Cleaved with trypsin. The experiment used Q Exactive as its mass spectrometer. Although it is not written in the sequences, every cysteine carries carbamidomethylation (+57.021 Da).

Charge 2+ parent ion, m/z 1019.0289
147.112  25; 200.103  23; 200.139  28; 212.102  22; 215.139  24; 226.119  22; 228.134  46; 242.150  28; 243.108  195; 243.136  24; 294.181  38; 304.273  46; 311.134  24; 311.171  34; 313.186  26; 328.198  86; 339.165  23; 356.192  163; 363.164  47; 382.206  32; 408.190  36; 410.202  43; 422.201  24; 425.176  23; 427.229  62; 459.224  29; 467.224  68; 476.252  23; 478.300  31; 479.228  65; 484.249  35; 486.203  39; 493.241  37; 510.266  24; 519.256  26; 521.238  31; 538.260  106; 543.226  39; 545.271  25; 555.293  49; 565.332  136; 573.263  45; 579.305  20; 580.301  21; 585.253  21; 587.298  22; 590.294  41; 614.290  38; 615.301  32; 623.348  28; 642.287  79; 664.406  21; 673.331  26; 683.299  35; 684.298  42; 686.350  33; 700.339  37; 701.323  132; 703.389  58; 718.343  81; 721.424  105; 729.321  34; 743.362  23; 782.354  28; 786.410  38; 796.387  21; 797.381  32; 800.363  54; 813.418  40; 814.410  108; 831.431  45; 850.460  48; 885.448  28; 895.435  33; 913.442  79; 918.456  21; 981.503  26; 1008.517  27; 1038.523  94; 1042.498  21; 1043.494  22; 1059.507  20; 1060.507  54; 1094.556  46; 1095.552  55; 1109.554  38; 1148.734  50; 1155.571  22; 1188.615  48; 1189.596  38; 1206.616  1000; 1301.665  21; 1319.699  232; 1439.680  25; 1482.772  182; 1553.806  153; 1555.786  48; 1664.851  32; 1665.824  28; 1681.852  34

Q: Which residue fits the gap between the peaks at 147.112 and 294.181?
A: That is a gap of 147.069, so it matches phenylalanine (F) (residue mass 147.068).

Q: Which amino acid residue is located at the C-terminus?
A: Residue: lysine (K).

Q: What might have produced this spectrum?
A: GANLQAYLPAGMEGVSALFK
How sure: very high, 99%

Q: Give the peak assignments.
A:
147.11 y1
294.18 y2
478.30 y4
565.33 y5
664.41 y6
721.42 y7
850.46 y8
981.50 y9
1038.52 y10
1109.55 y11
1206.62 y12
1319.70 y13
1482.77 y14
1553.81 y15
1681.85 y16
243.11 b3
356.19 b4
484.25 b5
555.29 b6
718.34 b7
831.43 b8
1188.62 y12-H2O
1189.60 y12-NH3
1664.85 y16-NH3
339.17 b4-NH3
467.22 b5-NH3
538.26 b6-NH3
700.34 b7-H2O
701.32 b7-NH3
813.42 b8-H2O
814.41 b8-NH3
328.20 a4
200.10 QA internal
200.14 NL-CO internal
226.12 PAG internal
228.13 NL internal
242.15 LQ internal
313.19 LQA internal
363.16 QAY internal
427.23 ANLQ internal
476.25 LQAY internal
486.20 PAGME internal
543.23 PAGMEG internal

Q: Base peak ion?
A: m/z 1206.616 is labelled y12, which refers to the last 12 residues (PAGMEGVSALFK), charge 1+.

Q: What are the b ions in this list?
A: b3, b4, b5, b6, b7 and b8.

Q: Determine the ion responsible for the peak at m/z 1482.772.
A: Ion: y14. m/z: 1482.772. Corresponds to the last 14 residues (YLPAGMEGVSALFK), charge 1+.

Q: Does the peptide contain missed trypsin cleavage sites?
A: Count: 0.